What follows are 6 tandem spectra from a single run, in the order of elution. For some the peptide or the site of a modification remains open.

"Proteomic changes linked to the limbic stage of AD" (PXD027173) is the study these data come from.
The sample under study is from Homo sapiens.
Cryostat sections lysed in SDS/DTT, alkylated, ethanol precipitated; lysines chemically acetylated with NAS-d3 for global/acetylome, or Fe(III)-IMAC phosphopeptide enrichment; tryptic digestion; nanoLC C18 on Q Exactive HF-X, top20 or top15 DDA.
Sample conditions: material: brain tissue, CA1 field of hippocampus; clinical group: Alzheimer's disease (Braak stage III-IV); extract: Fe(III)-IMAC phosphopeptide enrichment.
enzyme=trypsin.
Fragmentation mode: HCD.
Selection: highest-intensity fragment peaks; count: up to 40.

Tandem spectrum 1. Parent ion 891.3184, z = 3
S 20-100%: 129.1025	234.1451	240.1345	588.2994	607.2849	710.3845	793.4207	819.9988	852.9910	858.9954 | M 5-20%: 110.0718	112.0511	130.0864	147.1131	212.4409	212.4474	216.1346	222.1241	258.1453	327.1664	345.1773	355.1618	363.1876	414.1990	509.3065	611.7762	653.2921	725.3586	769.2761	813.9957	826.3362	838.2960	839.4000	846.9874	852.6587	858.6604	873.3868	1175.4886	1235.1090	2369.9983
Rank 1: EKS(+79.97)SQES(+79.97)GEETGS(+79.97)QENHPQESK 40%; or EKSS(+79.97)QES(+79.97)GEETGS(+79.97)QENHPQESK 35%; or EKS(+79.97)SQESGEET(+79.97)GS(+79.97)QENHPQESK 10%; or EKSS(+79.97)QESGEET(+79.97)GS(+79.97)QENHPQESK 5%
The doubt is over which residue is modified.
Peak identities (first sequence): {"110.07": "Imm-H", "129.10": "y1-H2O", "130.09": "y1-NH3", "147.11": "y1", "216.13": "y2-H2O", "234.15": "y2", "240.13": "b2-H2O", "258.15": "b2", "327.17": "b3-H3PO4", "345.18": "y3-H2O", "355.16": "int(PQE)", "363.19": "y3", "414.20": "b4-H3PO4", "588.30": "y5", "611.78": "y11-H3PO4(2+)", "725.36": "y6", "769.28": "b6", "838.30": "b7-H3PO4", "839.40": "y7", "858.66": "p-H3PO4(3+)"}

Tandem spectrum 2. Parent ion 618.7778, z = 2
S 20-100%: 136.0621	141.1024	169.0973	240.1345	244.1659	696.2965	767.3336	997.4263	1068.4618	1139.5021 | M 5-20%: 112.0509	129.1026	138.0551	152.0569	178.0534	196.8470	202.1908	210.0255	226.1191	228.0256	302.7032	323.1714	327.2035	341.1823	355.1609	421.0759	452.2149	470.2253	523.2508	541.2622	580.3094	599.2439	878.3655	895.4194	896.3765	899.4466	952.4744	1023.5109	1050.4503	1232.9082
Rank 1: PAATEAPSST(+79.97)PK 80%; or PAATEAPSS(+79.97)TPK 10%; or PAATEAPS(+79.97)STPK 10%
The doubt is over which residue is modified.
Peak identities (first sequence): {"129.10": "y1-H2O", "141.10": "a2", "169.10": "b2", "240.13": "b3", "244.17": "y2", "323.17": "b4-H2O", "327.20": "y3-H3PO4", "341.18": "b4", "452.21": "b5-H2O", "470.23": "b5", "523.25": "b6-H2O", "541.26": "b6", "599.24": "y5", "696.30": "y6", "767.33": "y7", "878.37": "y8-H2O", "895.42": "b10-H3PO4", "896.38": "y8", "899.45": "y9-H3PO4", "997.43": "y9", "1050.45": "y10-H2O", "1068.46": "y10", "1139.50": "y11"}

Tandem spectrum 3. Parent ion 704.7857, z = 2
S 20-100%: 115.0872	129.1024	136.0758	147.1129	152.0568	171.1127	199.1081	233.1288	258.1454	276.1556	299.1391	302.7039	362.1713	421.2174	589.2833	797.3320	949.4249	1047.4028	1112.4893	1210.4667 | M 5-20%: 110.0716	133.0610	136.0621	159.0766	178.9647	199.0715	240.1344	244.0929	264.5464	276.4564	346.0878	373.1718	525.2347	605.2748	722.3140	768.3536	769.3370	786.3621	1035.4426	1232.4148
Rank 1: TPYYQS(+79.97)PTDEK 99%
Modified residues: phosphorylation on S6 | Elemental formula: C59H86N13O25P
Peak identities: {"129.10": "y1-H2O", "136.08": "Imm-Y", "147.11": "y1", "171.11": "a2", "199.11": "b2", "258.15": "y2-H2O", "276.16": "y2", "362.17": "b3", "373.17": "y3-H2O", "525.23": "b4", "589.28": "y5", "605.27": "y10-H3PO4(2+)", "722.31": "b6-H3PO4", "786.36": "y7-H3PO4", "949.42": "y8-H3PO4", "1035.44": "b9-H3PO4", "1047.40": "y8", "1112.49": "y9-H3PO4", "1210.47": "y9"}

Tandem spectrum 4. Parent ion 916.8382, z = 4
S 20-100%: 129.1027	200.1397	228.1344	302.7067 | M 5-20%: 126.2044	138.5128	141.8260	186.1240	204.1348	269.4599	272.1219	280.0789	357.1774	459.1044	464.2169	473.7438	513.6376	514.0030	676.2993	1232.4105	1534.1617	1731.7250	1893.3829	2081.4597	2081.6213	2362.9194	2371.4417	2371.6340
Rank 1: NLES(+79.97)EGKPEDEGS(+79.97)TEDEGKS(+79.97)DEEEKPDMEGK 20%; or NLESEGKPEDEGS(+79.97)T(+79.97)EDEGKS(+79.97)DEEEKPDMEGK 15%; or NLES(+79.97)EGKPEDEGST(+79.97)EDEGKS(+79.97)DEEEKPDMEGK 10%; or NLES(+79.97)EGKPEDEGS(+79.97)T(+79.97)EDEGKSDEEEKPDMEGK 10%
The doubt is over which residue is modified.
Peak identities (first sequence): {"129.10": "y1-H2O", "186.12": "y2-H2O", "200.14": "a2", "204.13": "y2", "228.13": "b2", "357.18": "b3", "464.22": "y4", "676.30": "y6"}

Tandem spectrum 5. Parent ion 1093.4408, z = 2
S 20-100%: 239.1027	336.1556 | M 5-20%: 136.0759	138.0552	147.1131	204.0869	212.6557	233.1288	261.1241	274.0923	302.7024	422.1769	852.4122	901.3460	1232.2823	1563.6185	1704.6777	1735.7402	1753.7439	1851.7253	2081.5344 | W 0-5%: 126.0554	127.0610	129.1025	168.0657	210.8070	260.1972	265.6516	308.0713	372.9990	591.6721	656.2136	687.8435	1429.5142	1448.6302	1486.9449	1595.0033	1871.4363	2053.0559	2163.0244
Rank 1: TATC(+57.02)HSSSS(+79.97)PPIDAASAEPYG 35%; or TATC(+57.02)HSSS(+79.97)SPPIDAASAEPYG 10%
The doubt is over which residue is modified.
Peak identities (first sequence): {"136.08": "Imm-Y", "239.10": "y2", "336.16": "y3", "901.35": "b9-H3PO4", "1563.62": "b15"}

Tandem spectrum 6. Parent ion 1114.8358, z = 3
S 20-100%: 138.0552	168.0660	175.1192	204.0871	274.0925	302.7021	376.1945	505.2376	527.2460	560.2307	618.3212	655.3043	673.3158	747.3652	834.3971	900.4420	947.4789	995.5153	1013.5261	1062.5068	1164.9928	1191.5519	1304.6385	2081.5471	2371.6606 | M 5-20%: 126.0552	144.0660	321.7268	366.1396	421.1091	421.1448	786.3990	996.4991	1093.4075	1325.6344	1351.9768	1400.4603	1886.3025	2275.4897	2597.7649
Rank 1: DSQQTLINIPSLNDS(+79.97)DSEIEDISEIESNR picked at isotope +1 50%; or DSQQTLINIPSLNDSDS(+79.97)EIEDISEIESNR picked at isotope +1 30%; or DSQQTLINIPS(+79.97)LNDSDSEIEDISEIESNR picked at isotope +1 15%
The doubt is over which residue is modified.
Peak identities (first sequence): {"175.12": "y1", "376.19": "y3", "505.24": "y4", "527.25": "int(PSLND)", "560.23": "b5", "618.32": "y5", "655.30": "b6-H2O", "673.32": "b6", "747.37": "y6", "786.40": "b7", "834.40": "y7", "900.44": "b8", "947.48": "y8", "995.52": "b9-H2O", "996.50": "b9-NH3", "1013.53": "b9", "1062.51": "y9", "1164.99": "y20(2+)", "1191.55": "y10", "1304.64": "y11"}